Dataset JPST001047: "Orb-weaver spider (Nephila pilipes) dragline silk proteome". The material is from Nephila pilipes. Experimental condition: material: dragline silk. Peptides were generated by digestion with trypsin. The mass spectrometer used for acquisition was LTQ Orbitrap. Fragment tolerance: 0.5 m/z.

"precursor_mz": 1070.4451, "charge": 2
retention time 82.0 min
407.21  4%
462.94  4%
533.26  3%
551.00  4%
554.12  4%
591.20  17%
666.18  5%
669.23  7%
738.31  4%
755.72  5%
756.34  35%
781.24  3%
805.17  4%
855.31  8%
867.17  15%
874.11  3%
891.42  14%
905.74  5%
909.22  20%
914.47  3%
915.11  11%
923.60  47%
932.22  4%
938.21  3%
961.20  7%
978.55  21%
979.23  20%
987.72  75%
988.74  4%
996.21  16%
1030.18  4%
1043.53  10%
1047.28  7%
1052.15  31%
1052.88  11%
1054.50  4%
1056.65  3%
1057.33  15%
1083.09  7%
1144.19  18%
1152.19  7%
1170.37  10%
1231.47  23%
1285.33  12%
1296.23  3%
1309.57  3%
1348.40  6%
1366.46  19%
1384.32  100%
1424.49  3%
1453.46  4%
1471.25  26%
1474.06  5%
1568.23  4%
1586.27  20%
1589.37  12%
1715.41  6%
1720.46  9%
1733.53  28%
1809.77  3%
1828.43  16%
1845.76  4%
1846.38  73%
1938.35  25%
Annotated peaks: 407.21 -> y3 +LQF; 554.12 -> y4 +F; 669.23 -> y5 +D; 756.34 -> y6 +S; 855.31 -> y7 +V; 1057.33 -> y9 +SD; 1144.19 -> y10 +S; 1231.47 -> y11 +S; 1589.37 -> y14 +DDQ; 1720.46 -> y15 +M; 551.00 -> b5; 666.18 -> b6 +D; 781.24 -> b7 +D; 909.22 -> b8 +Q; 996.21 -> b9 +S; 1083.09 -> b10 +S; 1170.37 -> b11 +S; 1285.33 -> b12 +D; 1384.32 -> b13 +V; 1471.25 -> b14 +S; 1586.27 -> b15 +D; 1733.53 -> b16 +F; 1846.38 -> b17 +L; 738.31 -> y6-H2O; 533.26 -> b5-H2O; 891.42 -> b8-H2O; 979.23 -> b9-NH3; 1152.19 -> b11-H2O; 1366.46 -> b13-H2O; 1453.46 -> b14-H2O; 1568.23 -> b15-H2O; 1715.41 -> b16-H2O; 1828.43 -> b17-H2O
First choice: TNGFMDDQSSSDVSDFLQF (99%)
Modifications: none | Molecular formula: C91H130N22O36S | Error: +0.8 ppm | Matched intensity: 61% | Protein match: Uncharacterized protein (NPIL_72661, A0A8X6MMH5) | Position in protein: 856-874